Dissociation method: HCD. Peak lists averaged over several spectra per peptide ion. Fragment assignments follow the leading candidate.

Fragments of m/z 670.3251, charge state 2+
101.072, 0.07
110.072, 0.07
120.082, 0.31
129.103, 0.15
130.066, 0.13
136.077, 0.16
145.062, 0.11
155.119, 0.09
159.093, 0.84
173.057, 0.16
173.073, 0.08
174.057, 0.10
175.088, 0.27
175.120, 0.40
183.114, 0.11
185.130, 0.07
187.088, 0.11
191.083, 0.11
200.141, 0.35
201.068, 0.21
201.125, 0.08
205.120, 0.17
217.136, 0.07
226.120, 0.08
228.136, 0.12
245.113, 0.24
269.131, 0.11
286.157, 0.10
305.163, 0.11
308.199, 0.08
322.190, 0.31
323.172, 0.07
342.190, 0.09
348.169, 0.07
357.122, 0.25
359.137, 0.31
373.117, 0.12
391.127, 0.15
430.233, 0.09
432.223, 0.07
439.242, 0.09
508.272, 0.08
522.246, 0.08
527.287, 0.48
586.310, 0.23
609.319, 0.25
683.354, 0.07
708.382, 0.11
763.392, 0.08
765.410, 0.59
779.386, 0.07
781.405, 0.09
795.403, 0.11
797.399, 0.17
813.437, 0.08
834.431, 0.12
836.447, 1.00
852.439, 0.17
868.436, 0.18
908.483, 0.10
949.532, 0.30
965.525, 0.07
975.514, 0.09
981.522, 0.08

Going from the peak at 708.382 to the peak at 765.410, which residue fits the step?
The gap amounts to 57.028; the matching residue is glycine (G) at residue mass 57.021.

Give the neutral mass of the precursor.
Neutral mass = 2 × (m/z − 1.00728) = 1338.636 Da.

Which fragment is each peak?
836.45 [y7] | 159.09 [W immonium] | 765.41 [y6] | 175.12 [y1] | 322.19 [y2] | 120.08 [F immonium] | 949.53 [y8] | 609.32 [y4] | 173.06 [b2] | 391.13 [b3] | 373.12 [b3-18] | 228.14 [int AGV] | 145.06 [a2] | 708.38 [y5] | 183.11 [int VT-18] | 305.16 [y2-17] | 201.13 [int VT] | 508.27 [y3] | 185.13 [int LA]

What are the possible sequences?
DGW(+31.99)LAGVTWFR
Certainty: very strong, 99%

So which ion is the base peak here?
The signal at m/z 836.447 is annotated y7: the last 7 residues (AGVTWFR), charge 1+.

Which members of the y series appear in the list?
y1, y2, y3, y4, y5, y6, y7 and y8.